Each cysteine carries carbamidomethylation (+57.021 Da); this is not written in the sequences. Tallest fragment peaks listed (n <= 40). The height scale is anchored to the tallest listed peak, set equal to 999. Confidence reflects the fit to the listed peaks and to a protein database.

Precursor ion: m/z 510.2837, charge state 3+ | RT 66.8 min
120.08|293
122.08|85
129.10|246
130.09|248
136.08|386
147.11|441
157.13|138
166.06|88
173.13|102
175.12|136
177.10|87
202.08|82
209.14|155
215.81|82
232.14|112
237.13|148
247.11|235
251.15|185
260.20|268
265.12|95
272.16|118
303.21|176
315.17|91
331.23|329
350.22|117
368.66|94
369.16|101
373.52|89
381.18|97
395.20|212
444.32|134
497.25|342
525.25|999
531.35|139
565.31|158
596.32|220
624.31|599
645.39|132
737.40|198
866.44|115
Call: EYIHVLENSLALK
Probability: 0.99
Mods: none
Elemental formula: C70H113N17O21
Calculated monoisotopic mass: 1527.8297 Da
Mass error: -0.3 ppm
Cleavages seen: 6 of 12
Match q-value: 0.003
Source protein: Major urinary protein 20 (Mup20, Q5FW60)
Taxon: Mus musculus
Measured neutral mass: 1527.829 Da
Cleavage: one end was not made by the enzyme
Order taken from the database: E1-E7
Ion assignments:
- y1-H2O, 129.10
- y1-NH3, 130.09
- imm. Y, 136.08
- y1, 147.11
- NS internal, 202.08
- HV-CO internal, 209.14
- HV internal, 237.13
- IH internal, 251.15
- y2, 260.20
- a2, 265.12
- SLA internal, 272.16
- NSL internal, 315.17
- y3, 331.23
- IHV internal, 350.22
- y4, 444.32
- b4-H2O, 525.25
- y5, 531.35
- b5-H2O, 624.31
- y6, 645.39
- b6-H2O, 737.40
- b7-H2O, 866.44

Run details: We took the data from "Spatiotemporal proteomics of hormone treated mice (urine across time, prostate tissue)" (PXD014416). The sample was sourced from Mus musculus. Conditions of this sample: material: urine; treatment: untreated (before hormone pellet); time: 0 weeks. Digested with trypsin. The spectra come from Q Exactive, and fragmentation was by HCD.